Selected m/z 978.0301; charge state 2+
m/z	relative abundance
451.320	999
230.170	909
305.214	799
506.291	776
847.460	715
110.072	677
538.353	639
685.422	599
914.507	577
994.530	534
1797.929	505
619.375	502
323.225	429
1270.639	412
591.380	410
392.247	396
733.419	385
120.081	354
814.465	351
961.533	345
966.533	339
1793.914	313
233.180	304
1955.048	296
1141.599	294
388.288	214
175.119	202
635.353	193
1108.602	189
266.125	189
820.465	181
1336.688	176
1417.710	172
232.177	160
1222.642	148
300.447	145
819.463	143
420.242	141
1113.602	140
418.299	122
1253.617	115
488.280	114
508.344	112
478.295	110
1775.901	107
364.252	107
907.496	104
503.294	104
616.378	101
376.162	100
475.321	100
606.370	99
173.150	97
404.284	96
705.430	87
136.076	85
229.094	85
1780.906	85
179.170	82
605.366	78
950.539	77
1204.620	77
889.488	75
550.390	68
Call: [+304.2071]-SNINNFFEFSK[+304.2071] [0.99]
Modified residues: a TMTpro tag on the N-terminus and a TMTpro tag on K11
Elemental formula: C78[13C]14H137N17[15N]4O25
Precursor error: +0.6 ppm
Explained intensity: 61%
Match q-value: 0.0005
Species: Homo sapiens
Annotated peaks:
- 451.320: y1
- 305.214: tag ion
- 506.291: b2
- 847.460: b5
- 538.353: y2
- 685.422: y3
- 994.530: b6
- 619.375: b3
- 1270.639: b8
- 591.380: a3
- 392.247: b1
- 733.419: b4
- 120.081: F immonium
- 814.465: y4
- 961.533: y5
- 966.533: a6
- 1955.048: precursor
- 1141.599: b7
- 1108.602: y6
- 1336.688: y8
- 1417.710: b9
- 1222.642: y7
- 819.463: a5
- 1113.602: a7
- 1253.617: b8-NH3
- 488.280: b2-H2O
- 478.295: a2
- 364.252: a1
- 376.162: internal NNF
- 229.094: internal NN

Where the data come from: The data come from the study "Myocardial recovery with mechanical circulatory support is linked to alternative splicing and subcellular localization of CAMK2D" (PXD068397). The sample was sourced from Homo sapiens. Digestion: trypsin. Acquisition was done on Q Exactive HF-X. Peaks come from MaxQuant's processed lists, in which most multiply charged fragments are given as 1+.